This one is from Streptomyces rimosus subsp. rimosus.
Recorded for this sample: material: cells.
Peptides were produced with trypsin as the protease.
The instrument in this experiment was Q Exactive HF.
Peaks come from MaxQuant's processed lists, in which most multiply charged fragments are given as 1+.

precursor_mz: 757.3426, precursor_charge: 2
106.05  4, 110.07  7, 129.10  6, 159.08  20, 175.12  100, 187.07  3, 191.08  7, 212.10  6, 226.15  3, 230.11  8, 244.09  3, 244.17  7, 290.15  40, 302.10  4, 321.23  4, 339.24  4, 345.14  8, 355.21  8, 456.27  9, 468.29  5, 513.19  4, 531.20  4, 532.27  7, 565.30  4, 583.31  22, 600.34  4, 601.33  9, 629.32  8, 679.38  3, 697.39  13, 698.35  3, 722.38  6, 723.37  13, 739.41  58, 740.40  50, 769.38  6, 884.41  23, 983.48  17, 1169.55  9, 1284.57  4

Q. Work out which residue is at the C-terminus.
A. Lysine (K).

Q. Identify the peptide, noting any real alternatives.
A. TGADGEVDADDLHAK, very high

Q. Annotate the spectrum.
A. 110.07 [imm(H)], 129.10 [y1-18], 159.08 [b2], 212.10 [b3-18], 230.11 [b3], 244.09 [int. GAD], 302.10 [int. DGE], 345.14 [b4], 355.21 [y3], 468.29 [y4], 513.19 [b6-18], 531.20 [b6], 565.30 [y5-18], 583.31 [y5], 698.35 [y6], 769.38 [y7], 884.41 [y8], 983.48 [y9], 1169.55 [y11], 1284.57 [y12]

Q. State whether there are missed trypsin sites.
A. The peptide contains none.

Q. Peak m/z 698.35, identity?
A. The peak at m/z 698.35 is the ion y6, which here means the last 6 residues (DDLHAK), charge 1+.

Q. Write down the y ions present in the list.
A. y3, y4, y5, y6, y7, y8, y9, y11 and y12.

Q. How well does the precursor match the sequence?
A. The mass error is +0.9 ppm, as the calculated m/z is 757.3419.